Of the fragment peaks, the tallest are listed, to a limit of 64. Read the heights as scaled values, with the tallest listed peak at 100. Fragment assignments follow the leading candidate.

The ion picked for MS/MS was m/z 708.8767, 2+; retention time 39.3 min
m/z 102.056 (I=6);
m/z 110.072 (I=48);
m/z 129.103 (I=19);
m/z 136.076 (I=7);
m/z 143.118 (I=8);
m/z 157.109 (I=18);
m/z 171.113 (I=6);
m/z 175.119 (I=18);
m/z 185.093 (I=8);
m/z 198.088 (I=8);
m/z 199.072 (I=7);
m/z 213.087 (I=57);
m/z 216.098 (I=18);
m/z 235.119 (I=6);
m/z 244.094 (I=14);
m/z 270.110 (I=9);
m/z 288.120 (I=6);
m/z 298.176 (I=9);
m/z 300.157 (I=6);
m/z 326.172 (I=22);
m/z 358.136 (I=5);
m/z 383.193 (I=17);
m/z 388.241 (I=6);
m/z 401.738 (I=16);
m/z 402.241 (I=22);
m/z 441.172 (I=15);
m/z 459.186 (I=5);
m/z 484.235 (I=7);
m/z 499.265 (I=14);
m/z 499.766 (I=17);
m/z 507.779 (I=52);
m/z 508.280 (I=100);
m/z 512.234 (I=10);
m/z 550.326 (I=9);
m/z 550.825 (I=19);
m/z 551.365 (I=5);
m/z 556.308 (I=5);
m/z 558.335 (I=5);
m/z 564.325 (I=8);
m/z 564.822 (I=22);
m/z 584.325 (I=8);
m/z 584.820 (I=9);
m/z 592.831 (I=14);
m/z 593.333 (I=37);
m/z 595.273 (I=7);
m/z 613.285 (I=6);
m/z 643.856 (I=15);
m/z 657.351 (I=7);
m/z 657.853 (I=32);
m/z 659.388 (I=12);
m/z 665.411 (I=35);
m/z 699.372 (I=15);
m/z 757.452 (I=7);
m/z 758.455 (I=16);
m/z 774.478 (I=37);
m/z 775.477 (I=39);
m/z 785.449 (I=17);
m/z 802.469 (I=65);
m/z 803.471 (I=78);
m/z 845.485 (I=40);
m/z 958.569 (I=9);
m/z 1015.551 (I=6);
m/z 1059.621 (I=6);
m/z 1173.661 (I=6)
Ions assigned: y1 (175.119); y5 (558.335); y6 (659.388); y7 (758.455); y8 (845.485); y9 (958.569); y10 (1059.621); y11 (1173.661); b2 (244.094); b3 (358.136); b4 (459.186); y1-18 (157.109); b4-18 (441.172); a2 (216.098); imm(E) (102.056)
Peptide call: (+57.02)-GENTISVTGNVLR
Assignment confidence: 30%
Other candidates: GE(+57.02)NTISVTGNVLR, 5%; another sequence or form, 65%
Localization is not certain.
Observed mass: 1415.739 Da

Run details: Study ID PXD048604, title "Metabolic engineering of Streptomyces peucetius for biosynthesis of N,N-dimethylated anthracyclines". The sample was sourced from Streptomyces peucetius subsp. caesius. The peptides come from proteins digested with trypsin. Note that the data were acquired on Q Exactive HF with HCD fragmentation.